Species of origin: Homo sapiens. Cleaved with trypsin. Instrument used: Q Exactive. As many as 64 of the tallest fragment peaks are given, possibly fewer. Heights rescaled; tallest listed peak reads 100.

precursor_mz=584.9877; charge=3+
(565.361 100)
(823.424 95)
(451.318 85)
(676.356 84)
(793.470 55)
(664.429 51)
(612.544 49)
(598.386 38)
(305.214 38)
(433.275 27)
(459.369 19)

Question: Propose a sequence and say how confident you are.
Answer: (tmtpro)-QQDFHEVNK(tmtpro) - 99%

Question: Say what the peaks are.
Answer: 305.214 cleaved tag, 433.275 b1, 451.318 y1, 565.361 y2, 664.429 y3, 676.356 b3, 793.470 y4, 823.424 b4

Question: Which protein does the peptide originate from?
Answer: Sciellin (SCEL, O95171), residues 27 to 35.

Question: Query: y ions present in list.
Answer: y1, y2, y3 and y4.

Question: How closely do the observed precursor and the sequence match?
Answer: The error is -2.2 ppm relative to the theoretical m/z of 584.9890.